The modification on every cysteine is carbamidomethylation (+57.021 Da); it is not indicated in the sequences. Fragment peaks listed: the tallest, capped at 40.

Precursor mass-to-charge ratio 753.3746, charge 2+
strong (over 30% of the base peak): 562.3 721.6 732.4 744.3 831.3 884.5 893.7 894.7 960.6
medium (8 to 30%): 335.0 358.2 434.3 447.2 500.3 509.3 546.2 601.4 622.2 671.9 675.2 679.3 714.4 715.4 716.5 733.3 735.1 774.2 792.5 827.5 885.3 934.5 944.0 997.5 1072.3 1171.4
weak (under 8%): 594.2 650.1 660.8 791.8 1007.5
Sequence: LDW(+31.99)VEVGLQVCR (0.85)
Calculated mass: 1504.7344 Da; Precursor error: +0.2 ppm; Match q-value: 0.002; Protein: Pre-mRNA-processing-splicing factor 8 (PRPF8, Q6P2Q9); Observed mass: 1504.735 Da; Residues whose order the peaks leave open: L1-W3, E5-V6, G7-L8, C11-R12
Peaks accounted for:
335.0 y2+
434.3 y3+
447.2 b3+
546.2 b4+
562.3 y4+
675.2 b5+ or y5+
732.4 y6+
733.3 y6+ 13C
744.3 prec-H2O++
774.2 b6+
831.3 y7+ or b7+
960.6 y8+
1072.3 b9+
1171.4 b10+

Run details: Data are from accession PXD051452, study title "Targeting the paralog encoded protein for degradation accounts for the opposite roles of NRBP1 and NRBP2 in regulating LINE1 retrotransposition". Sample species: Homo sapiens. The study asks how the paralogous pseudokinases NRBP1 and NRBP2 regulate LINE1 retrotransposition. Endogenous NRBP1/2 was immunoprecipitated from MCF-7 cells with an antibody recognising both proteins and compared with a normal rabbit IgG control, in three replicates, to define the interactome. Recorded for this sample: strain: MCF-7; material: cells; extract: immunoprecipitate, in-gel trypsin digest. Cleaved with trypsin. Fragments were measured at unit resolution, so match them within 0.5 m/z.